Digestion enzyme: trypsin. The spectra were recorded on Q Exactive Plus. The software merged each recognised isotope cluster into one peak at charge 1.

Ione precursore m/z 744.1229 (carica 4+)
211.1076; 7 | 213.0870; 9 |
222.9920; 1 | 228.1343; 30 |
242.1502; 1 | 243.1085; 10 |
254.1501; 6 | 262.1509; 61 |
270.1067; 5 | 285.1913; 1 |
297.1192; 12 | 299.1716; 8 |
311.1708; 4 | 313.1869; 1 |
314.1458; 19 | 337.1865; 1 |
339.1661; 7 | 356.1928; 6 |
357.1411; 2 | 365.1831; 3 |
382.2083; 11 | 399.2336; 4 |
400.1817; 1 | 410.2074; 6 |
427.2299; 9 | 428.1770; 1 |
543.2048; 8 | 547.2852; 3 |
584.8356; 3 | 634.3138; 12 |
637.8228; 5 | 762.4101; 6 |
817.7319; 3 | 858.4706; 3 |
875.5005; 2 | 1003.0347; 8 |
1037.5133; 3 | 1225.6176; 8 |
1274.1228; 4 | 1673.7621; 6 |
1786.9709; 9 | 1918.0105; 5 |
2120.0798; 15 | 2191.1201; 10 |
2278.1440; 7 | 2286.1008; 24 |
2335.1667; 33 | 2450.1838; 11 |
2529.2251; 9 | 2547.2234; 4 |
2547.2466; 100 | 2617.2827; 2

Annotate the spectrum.
- b2-NH3, 211.11
- internal PD, 213.09
- b2, 228.13
- internal NAG, 243.11
- y2, 262.15
- internal PDG, 270.11
- b3, 299.17
- internal NAGA, 314.15
- b4-NH3, 339.17
- b4, 356.19
- internal PDGS, 357.14
- a5, 399.23
- b5-NH3, 410.21
- b5, 427.23
- internal PDGSA, 428.18
- internal PDGSAD, 543.20
- y5, 547.29
- y6, 634.31
- y7, 762.41
- y16++, 858.47
- y8, 875.50
- y19++, 1003.03
- y24++, 1225.62
- y25++, 1274.12
- y17, 1786.97
- y18, 1918.01
- y20, 2120.08
- y21, 2191.12
- y22, 2278.14
- y23, 2335.17
- y24, 2450.18
- y25-H2O, 2529.23
- y25, 2547.25

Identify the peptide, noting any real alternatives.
{"LNAGAPDGSADSMAALRSGLNELKSAVDSR": "secure, 99%"}

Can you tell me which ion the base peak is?
The peak at m/z 2547.2466 is the ion y25, which here means the last 25 residues (PDGSADSMAALRSGLNELKSAVDSR), charge 1+.

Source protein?
Uncharacterized protein (NVIE_014250, A0A060HK41), residues 217 to 246.

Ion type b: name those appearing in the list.
b2, b3, b4 and b5.

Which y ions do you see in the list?
y2, y5, y6, y7, y8, y16, y17, y18, y19, y20, y21, y22, y23, y24 and y25.